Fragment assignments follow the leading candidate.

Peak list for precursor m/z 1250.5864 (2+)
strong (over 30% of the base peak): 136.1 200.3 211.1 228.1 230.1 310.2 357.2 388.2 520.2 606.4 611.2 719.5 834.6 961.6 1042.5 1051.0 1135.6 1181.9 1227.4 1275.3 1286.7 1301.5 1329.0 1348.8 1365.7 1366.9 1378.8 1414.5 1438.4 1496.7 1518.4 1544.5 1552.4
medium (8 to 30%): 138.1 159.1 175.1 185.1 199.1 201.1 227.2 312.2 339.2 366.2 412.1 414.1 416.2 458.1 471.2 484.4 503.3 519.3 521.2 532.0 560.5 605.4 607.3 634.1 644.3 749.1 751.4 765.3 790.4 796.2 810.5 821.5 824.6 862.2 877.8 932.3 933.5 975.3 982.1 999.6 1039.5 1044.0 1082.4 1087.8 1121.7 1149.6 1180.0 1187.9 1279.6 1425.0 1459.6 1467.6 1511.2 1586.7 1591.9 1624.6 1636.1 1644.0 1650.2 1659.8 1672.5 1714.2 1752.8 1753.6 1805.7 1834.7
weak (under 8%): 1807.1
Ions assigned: 1365.7 y12, 606.4 y5, 357.2 b3, 388.2 y3, 228.1 b2, 520.2 b4, 1496.7 y13, 1366.9 y12 M+1, 136.1 imm Y, 719.5 y6, 1135.6 b9, 211.1 b2-NH3, 1438.4 b12, 200.3 a2, 175.1 y1, 607.3 y5 M+1, 1149.6 y10, 519.3 y4, 933.5 y8, 605.4 a5, 503.3 b4-NH3, 521.2 b4 M+1, 339.2 b3-H2O, 1624.6 y14, 749.1 y13(2+), 1752.8 y15, 1753.6 y15 M+1
Possible identities:
- NLEYLDQQMSESETLISMVNR - 99%
Mods: none
Theoretical neutral mass: 2499.1621 Da
Explained intensity: 36%
Backbone bonds with an ion: 15 of 20
From protein: Pleckstrin homology domain-containing family A member 6 (Plekha6, Q7TQG1)
Position in protein: 548-568
Order taken from the database: N1-L2, L5-D6, S10-E11, T14-L15, V19-N20

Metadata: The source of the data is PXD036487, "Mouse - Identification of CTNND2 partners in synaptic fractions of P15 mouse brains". The sample material stems from Mus musculus. Protease for the digest: trypsin. Acquisition details: instrument Orbitrap Fusion, fragmentation HCD. Fragment masses are of low resolution, good to about 0.5 m/z.